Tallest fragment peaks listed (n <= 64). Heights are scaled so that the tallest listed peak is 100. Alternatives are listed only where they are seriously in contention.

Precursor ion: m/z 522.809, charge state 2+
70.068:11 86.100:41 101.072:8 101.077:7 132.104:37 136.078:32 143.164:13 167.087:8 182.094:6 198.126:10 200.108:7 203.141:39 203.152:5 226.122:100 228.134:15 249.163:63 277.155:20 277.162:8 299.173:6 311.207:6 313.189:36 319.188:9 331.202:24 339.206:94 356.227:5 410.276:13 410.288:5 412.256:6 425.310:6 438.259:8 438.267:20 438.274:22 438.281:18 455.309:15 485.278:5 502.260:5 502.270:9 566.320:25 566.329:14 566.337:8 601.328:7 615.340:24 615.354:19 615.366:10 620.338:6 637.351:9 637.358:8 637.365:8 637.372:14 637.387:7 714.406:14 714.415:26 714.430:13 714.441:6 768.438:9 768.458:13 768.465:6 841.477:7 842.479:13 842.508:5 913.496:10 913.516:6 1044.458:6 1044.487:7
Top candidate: YIPQIVQAL
Match confidence: 80%
Other candidates: YLPQLVQAL - 20%
The sequence fits with Ile and with Leu.
Precursor neutral mass: 1043.603 Da
Fragment matches for the first candidate:
70.068 11 imm(P)
86.100 41 none
101.072 8 imm(Q)
101.077 7 none
132.104 37 y1
136.078 32 imm(Y)
143.164 13 none
167.087 8 none
182.094 6 none
198.126 10 none
200.108 7 none
203.141 39 y2
203.152 5 none
226.122 100 none
228.134 15 none
249.163 63 a2
277.155 20 b2
277.162 8 none
299.173 6 int(VQA)
311.207 6 none
313.189 36 y3-H2O
319.188 9 none
331.202 24 y3
339.206 94 int(IPQ)
356.227 5 none
410.276 13 none
410.288 5 none
412.256 6 y4-H2O
425.310 6 none
438.259 8 none
438.267 20 none
438.274 22 int(PQIV)
438.281 18 none
455.309 15 none
485.278 5 none
502.260 5 none
502.270 9 b4
566.320 25 none
566.329 14 int(PQIVQ)
566.337 8 none
601.328 7 none
615.340 24 none
615.354 19 b5
615.366 10 none
620.338 6 none
637.351 9 none
637.358 8 none
637.365 8 none
637.372 14 int(PQIVQA)
637.387 7 none
714.406 14 none
714.415 26 b6
714.430 13 none
714.441 6 none
768.438 9 none
768.458 13 y7
768.465 6 none
841.477 7 none
842.479 13 b7
842.508 5 none
913.496 10 none
913.516 6 b8
1044.458 6 none
1044.487 7 none

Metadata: The sample was obtained from Homo sapiens. Conditions of this sample: strain: LCL 721.220; material: B-lymphoblast cell line; genotype: HLA-B*44:05 with tapasin; extract: MHC class I immunoaffinity purified peptides, acid eluted; fraction: 2. Prep note: protease digestion skipped. For these measurements the instrument was TripleTOF 5600.